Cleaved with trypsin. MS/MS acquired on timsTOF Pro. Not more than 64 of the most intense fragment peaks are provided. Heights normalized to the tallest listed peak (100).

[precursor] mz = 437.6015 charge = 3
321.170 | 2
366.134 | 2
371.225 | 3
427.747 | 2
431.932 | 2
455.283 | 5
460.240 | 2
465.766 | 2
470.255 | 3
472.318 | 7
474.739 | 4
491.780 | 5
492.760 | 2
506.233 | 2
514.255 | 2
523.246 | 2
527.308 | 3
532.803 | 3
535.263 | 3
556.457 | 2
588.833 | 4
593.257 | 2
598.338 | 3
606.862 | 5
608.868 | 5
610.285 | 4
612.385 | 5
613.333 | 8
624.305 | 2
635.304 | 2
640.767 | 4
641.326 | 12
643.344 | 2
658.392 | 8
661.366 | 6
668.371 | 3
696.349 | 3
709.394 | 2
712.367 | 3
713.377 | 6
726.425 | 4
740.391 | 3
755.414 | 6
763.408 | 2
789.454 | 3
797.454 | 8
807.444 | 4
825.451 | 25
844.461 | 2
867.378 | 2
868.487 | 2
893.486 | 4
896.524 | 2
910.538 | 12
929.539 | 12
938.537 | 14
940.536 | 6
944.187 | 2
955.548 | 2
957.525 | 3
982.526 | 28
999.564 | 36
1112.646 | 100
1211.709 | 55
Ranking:
  VVIANRGEIALR: moderate, 75%
Ions assigned: precursor-NH3+++ = 431.932, y4 = 472.318, y9-NH3++ = 491.780, y6 = 658.392, y7-NH3 = 797.454, y8-H2O = 910.538, y9-NH3 = 982.526, y9 = 999.564, y10 = 1112.646, y11 = 1211.709